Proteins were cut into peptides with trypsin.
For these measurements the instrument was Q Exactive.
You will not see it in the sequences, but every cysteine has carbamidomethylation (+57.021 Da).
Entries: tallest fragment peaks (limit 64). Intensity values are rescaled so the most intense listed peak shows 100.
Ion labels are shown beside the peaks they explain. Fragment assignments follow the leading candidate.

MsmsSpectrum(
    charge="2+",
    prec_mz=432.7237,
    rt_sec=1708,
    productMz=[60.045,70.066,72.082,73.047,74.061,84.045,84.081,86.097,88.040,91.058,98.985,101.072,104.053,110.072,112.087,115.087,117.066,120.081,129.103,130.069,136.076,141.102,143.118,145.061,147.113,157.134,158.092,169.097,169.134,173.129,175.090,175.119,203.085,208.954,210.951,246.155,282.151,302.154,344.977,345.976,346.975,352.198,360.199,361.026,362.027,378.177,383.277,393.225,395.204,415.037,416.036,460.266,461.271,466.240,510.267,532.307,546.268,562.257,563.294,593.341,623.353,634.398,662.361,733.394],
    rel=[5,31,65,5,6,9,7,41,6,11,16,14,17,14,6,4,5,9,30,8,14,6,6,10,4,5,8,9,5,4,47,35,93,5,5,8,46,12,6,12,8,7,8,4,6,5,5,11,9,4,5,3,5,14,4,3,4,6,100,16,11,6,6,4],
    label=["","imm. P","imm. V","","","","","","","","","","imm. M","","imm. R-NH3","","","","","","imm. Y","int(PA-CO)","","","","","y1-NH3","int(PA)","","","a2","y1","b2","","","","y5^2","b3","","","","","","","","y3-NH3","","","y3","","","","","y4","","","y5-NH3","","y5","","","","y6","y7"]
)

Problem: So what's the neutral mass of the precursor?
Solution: By the relation M = (m/z − 1.00728) × 2, M is 863.433 Da.

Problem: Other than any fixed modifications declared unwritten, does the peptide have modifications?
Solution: No modifications to list.

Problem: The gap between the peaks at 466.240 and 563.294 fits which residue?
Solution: For a gap of 97.054, the match is proline (P), with residue mass 97.053.

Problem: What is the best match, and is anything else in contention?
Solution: MAVPAYGR (confident, 98%)

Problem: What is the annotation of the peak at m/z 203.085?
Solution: The m/z 203.085 peak is b2, meaning the first 2 residues (MA), charge 1+.